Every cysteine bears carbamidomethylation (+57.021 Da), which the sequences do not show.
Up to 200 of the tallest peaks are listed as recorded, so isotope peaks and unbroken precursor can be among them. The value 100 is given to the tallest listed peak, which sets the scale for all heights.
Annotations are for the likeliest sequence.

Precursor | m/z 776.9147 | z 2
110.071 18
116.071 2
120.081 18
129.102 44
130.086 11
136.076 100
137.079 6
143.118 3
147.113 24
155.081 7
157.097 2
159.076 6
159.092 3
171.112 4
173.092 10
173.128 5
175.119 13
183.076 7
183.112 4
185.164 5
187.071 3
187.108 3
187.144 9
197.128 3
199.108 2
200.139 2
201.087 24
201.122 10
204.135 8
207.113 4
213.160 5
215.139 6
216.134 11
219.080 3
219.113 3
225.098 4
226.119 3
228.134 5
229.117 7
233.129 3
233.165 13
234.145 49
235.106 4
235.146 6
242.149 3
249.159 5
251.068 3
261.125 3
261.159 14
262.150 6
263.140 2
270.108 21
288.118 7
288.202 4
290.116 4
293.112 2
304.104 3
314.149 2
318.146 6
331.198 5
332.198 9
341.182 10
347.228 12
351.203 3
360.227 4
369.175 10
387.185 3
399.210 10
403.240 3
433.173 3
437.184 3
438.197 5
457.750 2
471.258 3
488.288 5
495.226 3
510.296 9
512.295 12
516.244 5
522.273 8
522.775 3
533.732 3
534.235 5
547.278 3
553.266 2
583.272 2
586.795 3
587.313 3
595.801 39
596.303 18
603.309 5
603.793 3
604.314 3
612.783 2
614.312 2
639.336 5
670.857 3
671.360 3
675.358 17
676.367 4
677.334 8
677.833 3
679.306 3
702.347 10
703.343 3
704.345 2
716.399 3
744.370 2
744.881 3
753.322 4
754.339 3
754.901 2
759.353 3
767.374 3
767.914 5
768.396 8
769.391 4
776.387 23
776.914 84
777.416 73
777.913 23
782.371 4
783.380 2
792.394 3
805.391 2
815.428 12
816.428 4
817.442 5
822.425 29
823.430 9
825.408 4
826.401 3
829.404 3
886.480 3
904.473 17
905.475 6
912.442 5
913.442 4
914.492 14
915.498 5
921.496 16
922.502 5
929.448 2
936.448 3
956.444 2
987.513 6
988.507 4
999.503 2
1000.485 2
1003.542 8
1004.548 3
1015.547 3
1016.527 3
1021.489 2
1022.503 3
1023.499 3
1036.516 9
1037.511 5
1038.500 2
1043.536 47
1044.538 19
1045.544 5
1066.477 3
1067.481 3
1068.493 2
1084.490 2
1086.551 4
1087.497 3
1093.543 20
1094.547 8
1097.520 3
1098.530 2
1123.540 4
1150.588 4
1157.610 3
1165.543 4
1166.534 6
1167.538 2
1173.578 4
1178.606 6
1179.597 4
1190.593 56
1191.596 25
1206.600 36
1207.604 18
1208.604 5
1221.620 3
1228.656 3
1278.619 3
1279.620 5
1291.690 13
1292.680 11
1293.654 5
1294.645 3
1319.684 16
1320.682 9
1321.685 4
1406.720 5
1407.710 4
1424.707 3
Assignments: 129.102 [y1-H2O], 130.086 [y1-NH3], 136.076 [immonium Y], 137.079 [immonium Y isotope], 147.113 [y1], 187.144 [a2], 197.128 [b2-H2O], 215.139 [b2], 216.134 [y2-H2O], 234.145 [y2], 235.146 [y2 isotope], 347.228 [y3], 399.210 [b7-H2O^2+], 457.750 [b8^2+], 510.296 [y4], 522.273 [b9^2+], 522.775 [b9^2+ isotope], 587.313 [b5], 639.336 [y5], 702.347 [b6], 767.914 [precursor-H2O^2+], 768.396 [precursor-NH3^2+], 776.914 [precursor^2+], 777.416 [precursor^2+ isotope], 777.913 [precursor^2+ 2nd isotope], 815.428 [b7], 816.428 [b7 isotope], 914.492 [b8], 915.498 [b8 isotope], 1015.547 [a9], 1043.536 [b9], 1044.538 [b9 isotope], 1045.544 [b9 2nd isotope], 1178.606 [a10], 1206.600 [b10], 1207.604 [b10 isotope], 1208.604 [b10 2nd isotope], 1291.690 [a11], 1319.684 [b11], 1320.682 [b11 isotope], 1321.685 [b11 2nd isotope], 1406.720 [b12]
Plausible peptides: {"TITRDDLVEYISK": 0.99}
Mods: none
Elemental formula: C68H113N17O24
Calculated monoisotopic mass: 1551.8144 Da
Backbone bonds with an ion: 9 of 12
Protein: Mitochondrial-processing peptidase subunit beta (pdam_00016064, A0A3M6TVL9)
Residues: 216-228

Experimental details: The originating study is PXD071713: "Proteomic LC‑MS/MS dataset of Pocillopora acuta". Source species: Pocillopora acuta. The sample: material: whole larvae (pool of 10); time: stage 4 settler. The proteins had been digested by trypsin. Spectra from Q Exactive HF, fragmentation method HCD.